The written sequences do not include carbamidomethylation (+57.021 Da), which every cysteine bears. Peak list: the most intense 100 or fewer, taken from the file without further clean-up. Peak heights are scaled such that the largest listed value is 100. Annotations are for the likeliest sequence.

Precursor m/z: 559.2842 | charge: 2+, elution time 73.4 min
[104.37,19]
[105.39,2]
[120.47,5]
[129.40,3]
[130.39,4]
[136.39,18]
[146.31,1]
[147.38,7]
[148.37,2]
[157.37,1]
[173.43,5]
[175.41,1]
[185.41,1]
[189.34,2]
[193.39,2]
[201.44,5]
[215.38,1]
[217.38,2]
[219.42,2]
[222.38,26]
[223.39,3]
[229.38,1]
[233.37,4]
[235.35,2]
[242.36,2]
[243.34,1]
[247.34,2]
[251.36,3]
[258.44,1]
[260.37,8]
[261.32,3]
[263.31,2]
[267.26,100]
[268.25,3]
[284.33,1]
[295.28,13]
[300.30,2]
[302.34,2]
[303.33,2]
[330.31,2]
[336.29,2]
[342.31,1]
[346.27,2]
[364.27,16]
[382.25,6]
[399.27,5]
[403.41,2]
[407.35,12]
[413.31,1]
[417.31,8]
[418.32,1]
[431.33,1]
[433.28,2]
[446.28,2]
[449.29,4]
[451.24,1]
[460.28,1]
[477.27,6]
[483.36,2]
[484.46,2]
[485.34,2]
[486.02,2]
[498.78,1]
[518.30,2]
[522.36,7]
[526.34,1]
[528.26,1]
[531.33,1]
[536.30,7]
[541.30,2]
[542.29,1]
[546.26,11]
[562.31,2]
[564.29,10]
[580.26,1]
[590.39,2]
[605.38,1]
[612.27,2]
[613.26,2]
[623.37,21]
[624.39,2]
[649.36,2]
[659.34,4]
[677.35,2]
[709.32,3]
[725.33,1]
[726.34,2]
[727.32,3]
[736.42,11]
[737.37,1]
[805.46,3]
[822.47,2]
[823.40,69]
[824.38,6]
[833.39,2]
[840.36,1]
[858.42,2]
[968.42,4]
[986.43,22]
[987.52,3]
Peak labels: imm Y = 136.39, y1 = 147.38, y2 = 260.37, a2 = 267.26, b2 = 295.28, b3-H2O = 364.27, b3 = 382.25, y3 = 407.35, b4-H2O = 477.27, y4 = 522.36, y5 = 623.37, y5 isotope = 624.39, y6 = 736.42, y6 isotope = 737.37, y7-H2O = 805.46, y7 = 823.40, y7 isotope = 824.38, y8 = 986.43, y8 isotope = 987.52
Candidate peptides:
- MYSITDFIK, very high
Formula: C52H80N10O15S | Theoretical neutral mass: 1116.5525 Da | Precursor mass error: +1.2 ppm | Share of listed intensity explained: 58% | Backbone bonds with an ion: 8 of 8 | Source protein: Uncharacterized protein (SPN3US_0070, G5DEG3) | Species: Salmonella phage | Order taken from the database: none

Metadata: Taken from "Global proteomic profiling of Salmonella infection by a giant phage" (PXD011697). The analysed material came from Salmonella phage SPN3US. Experimental condition: material: cells; medium: M9CA medium with glucose. The proteins had been digested by trypsin. Spectra from Orbitrap Fusion Lumos. Fragments were measured at unit resolution, so match them within 0.5 m/z.